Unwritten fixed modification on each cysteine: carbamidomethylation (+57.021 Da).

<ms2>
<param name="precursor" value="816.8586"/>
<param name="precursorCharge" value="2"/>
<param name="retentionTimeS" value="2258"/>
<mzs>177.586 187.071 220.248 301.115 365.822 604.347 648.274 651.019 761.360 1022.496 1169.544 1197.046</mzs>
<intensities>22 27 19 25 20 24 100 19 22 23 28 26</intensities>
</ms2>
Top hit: DANYFNFIPSCER
Probability correct: 0.90
Molecular formula: C72H101N19O23S
Bonds covered: 5 of 12
Measured neutral mass: 1631.703 Da
Residues the ladder does not order: D1-A2, Y4-F7, P9-S10, C11-R13
Fragment matches: {"187.071": "b2+", "301.115": "b3+", "648.274": "y5+", "761.360": "y6+", "1169.544": "b10+"}

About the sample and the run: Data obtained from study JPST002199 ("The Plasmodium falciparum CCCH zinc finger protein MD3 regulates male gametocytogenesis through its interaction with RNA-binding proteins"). BioID proximity labelling in gametocytes, streptavidin enrichment of biotinylated proteins, then LC-MS/MS proteomics. Conditions of this sample: organism: Plasmodium falciparum. The peptides result from digestion with trypsin. Method used for fragmentation: HCD.